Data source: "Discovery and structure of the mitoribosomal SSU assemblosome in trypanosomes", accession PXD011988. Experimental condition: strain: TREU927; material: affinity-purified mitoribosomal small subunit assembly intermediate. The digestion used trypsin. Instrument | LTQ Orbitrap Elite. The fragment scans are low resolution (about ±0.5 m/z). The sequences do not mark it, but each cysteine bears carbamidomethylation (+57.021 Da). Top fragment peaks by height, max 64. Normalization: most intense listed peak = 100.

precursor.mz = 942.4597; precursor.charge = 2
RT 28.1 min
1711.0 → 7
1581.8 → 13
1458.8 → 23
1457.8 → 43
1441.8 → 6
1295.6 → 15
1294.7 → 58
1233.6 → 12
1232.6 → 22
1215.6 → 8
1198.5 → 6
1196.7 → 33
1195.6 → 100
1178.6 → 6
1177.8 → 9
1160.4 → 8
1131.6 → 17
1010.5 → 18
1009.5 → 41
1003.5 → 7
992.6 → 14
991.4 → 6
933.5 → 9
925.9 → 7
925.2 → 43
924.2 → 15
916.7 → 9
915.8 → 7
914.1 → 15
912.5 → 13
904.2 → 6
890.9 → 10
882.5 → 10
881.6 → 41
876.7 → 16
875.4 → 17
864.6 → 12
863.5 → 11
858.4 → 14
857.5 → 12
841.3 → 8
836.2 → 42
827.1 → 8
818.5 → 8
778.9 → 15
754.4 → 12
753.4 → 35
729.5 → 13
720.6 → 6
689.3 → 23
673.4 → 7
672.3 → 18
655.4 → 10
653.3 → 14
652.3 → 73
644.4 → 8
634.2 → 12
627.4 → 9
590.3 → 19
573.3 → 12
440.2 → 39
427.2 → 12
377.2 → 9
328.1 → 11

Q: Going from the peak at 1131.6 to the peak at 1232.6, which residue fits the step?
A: The gap comes to 101.0. The residue that fits is threonine (T), residue mass 101.0.

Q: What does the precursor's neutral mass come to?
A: 1882.905 Da, obtained as 2 × (m/z − 1.00728).

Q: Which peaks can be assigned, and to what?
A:
| m/z | ion |
|---|---|
| 440.2 | y3 |
| 652.3 | y5 |
| 753.4 | y6 |
| 881.6 | y7 |
| 1009.5 | y8 |
| 1195.6 | y9 |
| 1294.7 | y10 |
| 1457.8 | y11 |
| 729.5 | y11^2+ |
| 778.9 | y12^2+ |
| 836.2 | y13^2+ |
| 328.1 | b3 |
| 427.2 | b4 |
| 590.3 | b5 |
| 689.3 | b6 |
| 875.4 | b7 |
| 1003.5 | b8 |
| 1131.6 | b9 |
| 1232.6 | b10 |
| 1581.8 | b13 |
| 634.2 | y5-H2O |
| 863.5 | y7-H2O |
| 991.4 | y8-H2O |
| 720.6 | y11-H2O^2+ |
| 827.1 | y13-H2O^2+ |
| 573.3 | b5-NH3 |
| 672.3 | b6-NH3 |
| 857.5 | b7-H2O |
| 858.4 | b7-NH3 |
| 1215.6 | b10-NH3 |
| 933.5 | parent-H2O^2+ |
| 653.3 | y5 isotope |
| 673.4 | b6-NH3 isotope |
| 754.4 | y6 isotope |
| 882.5 | y7 isotope |
| 1010.5 | y8 isotope |
| 1196.7 | y9 isotope |
| 1233.6 | b10 isotope |
| 1295.6 | y10 isotope |
| 1458.8 | y11 isotope |

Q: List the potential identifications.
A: NVNVYVWQQTPDHQR
Confidence: confident
Could also be: none found